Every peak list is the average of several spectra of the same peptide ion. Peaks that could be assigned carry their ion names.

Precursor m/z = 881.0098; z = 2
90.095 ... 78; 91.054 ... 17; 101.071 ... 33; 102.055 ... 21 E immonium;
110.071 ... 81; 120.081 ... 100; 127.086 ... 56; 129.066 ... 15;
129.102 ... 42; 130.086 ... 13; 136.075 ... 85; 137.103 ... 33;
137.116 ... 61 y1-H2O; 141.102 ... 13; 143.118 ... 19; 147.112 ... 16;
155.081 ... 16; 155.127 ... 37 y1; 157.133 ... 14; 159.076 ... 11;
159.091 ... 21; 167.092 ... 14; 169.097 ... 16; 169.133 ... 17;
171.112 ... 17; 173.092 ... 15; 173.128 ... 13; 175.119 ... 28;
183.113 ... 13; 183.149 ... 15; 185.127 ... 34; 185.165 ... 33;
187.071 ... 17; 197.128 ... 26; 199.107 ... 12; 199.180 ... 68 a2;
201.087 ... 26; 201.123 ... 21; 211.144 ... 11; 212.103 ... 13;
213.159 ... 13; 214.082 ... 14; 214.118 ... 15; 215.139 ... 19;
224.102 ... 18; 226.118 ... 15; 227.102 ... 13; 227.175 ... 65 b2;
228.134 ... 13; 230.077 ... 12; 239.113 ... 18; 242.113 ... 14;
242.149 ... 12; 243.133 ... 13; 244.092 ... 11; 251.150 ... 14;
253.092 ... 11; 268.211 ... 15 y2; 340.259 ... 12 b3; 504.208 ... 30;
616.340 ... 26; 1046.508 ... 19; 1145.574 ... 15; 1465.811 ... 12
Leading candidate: ILLVDDDR(+10)ELTSLLK(+8)
Posterior probability: 90%
Modifications: a heavy SILAC label on R8 and a heavy SILAC label on K15
Elemental formula: C65[13C]12H135N13[15N]6O26
Calculated mass: 1760.0050 Da
Explained intensity: 17%
From protein: Transcriptional regulatory protein CpxR (cpxR, P0AE88)
Species: Escherichia coli

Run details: Taxonomy: Escherichia coli. Fragmentation method: HCD.